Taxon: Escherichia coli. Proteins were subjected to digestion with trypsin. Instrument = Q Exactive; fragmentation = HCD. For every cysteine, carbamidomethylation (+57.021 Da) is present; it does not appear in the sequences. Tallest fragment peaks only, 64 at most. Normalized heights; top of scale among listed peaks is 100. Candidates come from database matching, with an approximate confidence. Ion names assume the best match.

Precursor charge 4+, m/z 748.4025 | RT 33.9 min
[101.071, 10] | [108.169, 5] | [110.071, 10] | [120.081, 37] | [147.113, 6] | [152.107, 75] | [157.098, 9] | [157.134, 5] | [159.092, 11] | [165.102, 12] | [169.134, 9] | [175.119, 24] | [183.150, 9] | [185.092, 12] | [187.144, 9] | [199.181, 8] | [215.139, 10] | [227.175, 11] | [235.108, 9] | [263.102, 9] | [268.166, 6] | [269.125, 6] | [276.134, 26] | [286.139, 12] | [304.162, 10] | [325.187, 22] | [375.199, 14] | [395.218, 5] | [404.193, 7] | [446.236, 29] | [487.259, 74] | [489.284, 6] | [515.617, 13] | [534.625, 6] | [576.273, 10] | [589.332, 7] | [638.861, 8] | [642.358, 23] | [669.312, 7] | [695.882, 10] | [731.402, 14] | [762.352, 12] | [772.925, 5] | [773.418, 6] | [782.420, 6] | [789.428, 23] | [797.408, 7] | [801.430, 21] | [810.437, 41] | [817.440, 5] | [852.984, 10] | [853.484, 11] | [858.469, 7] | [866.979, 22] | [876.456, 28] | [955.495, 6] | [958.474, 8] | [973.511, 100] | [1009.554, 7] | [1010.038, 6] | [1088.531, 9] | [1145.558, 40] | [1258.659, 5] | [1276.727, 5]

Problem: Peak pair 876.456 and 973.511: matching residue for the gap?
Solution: Subtraction gives 97.055, which matches the residue mass of proline (P) (97.053).

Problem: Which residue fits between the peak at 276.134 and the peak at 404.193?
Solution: The gap equals 128.059 and corresponds to glutamine (Q), which has a residue mass of 128.059.

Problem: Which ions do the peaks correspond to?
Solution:
175.12 y(1)
304.16 y(2)
375.20 y(3)
446.24 y(4)
642.36 y(5)
789.43 y(6)
395.22 y(6)^2+
876.46 y(7)
973.51 y(8)
487.26 y(8)^2+
1088.53 y(9)
1145.56 y(10)
276.13 b(2)
404.19 b(3)
669.31 b(6)
797.41 b(7)
589.33 b(11)^2+
1276.73 b(12)
638.86 b(12)^2+
695.88 b(14)^2+
731.40 b(15)^2+
810.44 b(17)^2+
866.98 b(18)^2+
1009.55 b(21)^2+
955.50 y(8)-18
772.93 b(16)-18^2+
773.42 b(16)-17^2+
801.43 b(17)-18^2+
858.47 b(18)-17^2+
157.10 internal VG
185.09 internal PS
199.18 internal LI-28
227.18 internal LI
235.11 internal SF
268.17 internal K[Crotonyl]A
286.14 internal IGD
101.07 Q immonium
110.07 H immonium
120.08 F immonium

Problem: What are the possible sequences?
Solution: FQQAGHKPVALVGGATGLIGDPSFK[Crotonyl]AAER
How sure: 99%

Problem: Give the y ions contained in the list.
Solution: y1, y2, y3, y4, y5, y6, y7, y8, y9 and y10.

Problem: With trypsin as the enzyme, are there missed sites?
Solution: None.

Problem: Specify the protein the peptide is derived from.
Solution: Tyrosine--tRNA ligase (tyrS, P0AGK0), residues 61 to 89.

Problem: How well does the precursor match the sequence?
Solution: The theoretical value, m/z 748.4016, yields a relative error of +1.2 ppm.